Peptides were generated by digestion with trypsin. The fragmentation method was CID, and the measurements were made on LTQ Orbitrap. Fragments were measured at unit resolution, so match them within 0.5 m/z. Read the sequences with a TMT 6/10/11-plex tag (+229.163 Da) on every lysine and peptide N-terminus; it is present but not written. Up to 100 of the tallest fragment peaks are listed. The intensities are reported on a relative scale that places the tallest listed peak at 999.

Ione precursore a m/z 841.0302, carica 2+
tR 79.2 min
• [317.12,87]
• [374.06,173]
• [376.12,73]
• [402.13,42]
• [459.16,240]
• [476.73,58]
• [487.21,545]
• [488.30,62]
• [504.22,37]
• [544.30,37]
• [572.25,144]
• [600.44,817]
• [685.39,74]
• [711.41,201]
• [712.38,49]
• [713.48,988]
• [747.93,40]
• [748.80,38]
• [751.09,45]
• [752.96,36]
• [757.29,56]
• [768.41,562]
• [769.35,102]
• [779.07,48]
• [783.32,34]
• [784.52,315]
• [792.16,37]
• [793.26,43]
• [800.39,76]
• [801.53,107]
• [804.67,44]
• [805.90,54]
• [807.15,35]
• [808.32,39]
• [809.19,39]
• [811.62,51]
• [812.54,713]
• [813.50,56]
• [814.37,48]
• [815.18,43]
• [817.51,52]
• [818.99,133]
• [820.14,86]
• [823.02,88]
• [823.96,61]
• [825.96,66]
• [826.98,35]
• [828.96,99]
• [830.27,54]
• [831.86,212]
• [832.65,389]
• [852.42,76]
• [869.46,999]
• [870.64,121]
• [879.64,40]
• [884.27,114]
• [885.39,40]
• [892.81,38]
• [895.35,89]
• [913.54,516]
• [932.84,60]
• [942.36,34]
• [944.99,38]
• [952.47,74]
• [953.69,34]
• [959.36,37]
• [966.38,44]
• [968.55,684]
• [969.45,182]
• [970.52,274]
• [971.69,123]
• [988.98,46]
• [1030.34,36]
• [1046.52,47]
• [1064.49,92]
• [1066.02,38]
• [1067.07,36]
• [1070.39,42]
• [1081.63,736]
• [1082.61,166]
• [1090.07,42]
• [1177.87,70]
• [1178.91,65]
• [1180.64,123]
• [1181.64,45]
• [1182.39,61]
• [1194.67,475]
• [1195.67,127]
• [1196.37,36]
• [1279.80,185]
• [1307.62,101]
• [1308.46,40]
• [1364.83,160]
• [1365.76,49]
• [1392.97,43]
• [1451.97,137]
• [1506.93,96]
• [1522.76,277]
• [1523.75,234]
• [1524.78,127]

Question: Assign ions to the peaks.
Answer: y3 at 402.13; y6 at 711.41; y7 at 768.41; y8 at 869.46; y9 at 968.55; y10 at 1081.63; y11 at 1194.67; y13 at 1364.83; b1 at 317.12; b2 at 374.06; b3 at 487.21; b4 at 600.44; b5 at 713.48; b6 at 812.54; b7 at 913.54; b8 at 970.52; b10 at 1180.64; b11 at 1279.80; b12 at 1392.97; b13 at 1506.93; y8-NH3 at 852.42; b8-H2O at 952.47; a3 at 459.16; a5 at 685.39; a6 at 784.52; p-H2O++ at 831.86; b3 iso1 at 488.30; y6 iso1 at 712.38; y7 iso1 at 769.35; b6 iso1 at 813.50; y8 iso1 at 870.64; y9 iso1 at 969.45; b8 iso1 at 971.69; y10 iso1 at 1082.61; b10 iso1 at 1181.64; y11 iso1 at 1195.67; y13 iso1 at 1365.76

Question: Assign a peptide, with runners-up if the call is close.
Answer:
1. SGLLLVTGPLVLNR [firm, 99%]